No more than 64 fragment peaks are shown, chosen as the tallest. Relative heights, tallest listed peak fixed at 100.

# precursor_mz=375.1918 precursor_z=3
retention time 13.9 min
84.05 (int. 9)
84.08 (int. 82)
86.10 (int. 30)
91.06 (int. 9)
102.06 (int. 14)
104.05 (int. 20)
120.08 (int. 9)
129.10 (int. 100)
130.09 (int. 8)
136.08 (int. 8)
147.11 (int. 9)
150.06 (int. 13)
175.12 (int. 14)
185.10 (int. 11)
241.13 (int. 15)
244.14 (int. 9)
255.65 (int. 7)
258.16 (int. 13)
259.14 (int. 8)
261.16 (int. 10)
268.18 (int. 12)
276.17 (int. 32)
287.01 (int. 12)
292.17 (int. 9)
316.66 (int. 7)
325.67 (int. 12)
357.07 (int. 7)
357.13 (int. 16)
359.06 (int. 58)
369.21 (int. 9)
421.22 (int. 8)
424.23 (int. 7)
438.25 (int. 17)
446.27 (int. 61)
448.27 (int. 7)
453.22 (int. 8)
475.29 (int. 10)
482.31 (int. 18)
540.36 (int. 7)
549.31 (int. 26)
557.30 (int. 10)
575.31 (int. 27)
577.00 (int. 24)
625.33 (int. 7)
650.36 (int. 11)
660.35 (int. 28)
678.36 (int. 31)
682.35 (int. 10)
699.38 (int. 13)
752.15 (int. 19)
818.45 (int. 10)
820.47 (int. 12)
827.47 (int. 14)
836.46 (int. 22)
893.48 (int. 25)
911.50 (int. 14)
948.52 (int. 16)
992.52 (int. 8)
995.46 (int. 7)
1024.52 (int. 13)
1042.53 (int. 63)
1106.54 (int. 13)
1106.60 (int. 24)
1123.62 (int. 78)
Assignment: KRLEDGKM[+15.9949]M, fairly confident
Mass error: +0.9 ppm
Intensity explained: 19%
Cleavages seen: 4 of 8
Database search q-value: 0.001
Source protein: Ubiquitin D (UBD, O15205)
Position in protein: 137-145
Species: Homo sapiens
Observed mass: 1122.554 Da
Annotation:
| m/z | ion |
|---|---|
| 84.08 | K-17 immonium |
| 86.10 | L/I immonium |
| 104.05 | M immonium |
| 102.06 | E immonium |
| 827.47 | b7 |
| 699.38 | b6 |
| 150.06 | y1 |
| 268.18 | b2-17 |
| 682.35 | b6-17 |
| 84.05 | E-18 immonium |
| 625.33 | b5-17 |
| 995.46 | y8 |
| 255.65 | b4-17(2+) |
Probably co-isolated: TRYKEAVTR/3 at m/z 375.21, with y1 175.12, b2 258.16, y2 276.17, b3 421.22, y4 446.27, b4 549.31, y5 575.31, b5 678.36

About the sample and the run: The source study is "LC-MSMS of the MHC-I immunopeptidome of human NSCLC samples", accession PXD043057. Species of origin: Homo sapiens. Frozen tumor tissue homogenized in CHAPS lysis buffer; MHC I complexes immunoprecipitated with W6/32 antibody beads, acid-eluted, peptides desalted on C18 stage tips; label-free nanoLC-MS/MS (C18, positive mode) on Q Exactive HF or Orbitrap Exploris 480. The sample: material: lung tumor tissue; clinical group: non-small cell lung carcinoma; extract: MHC class I immunoprecipitation (W6/32), eluted peptides. Peptides analyzed as is, no protease digest.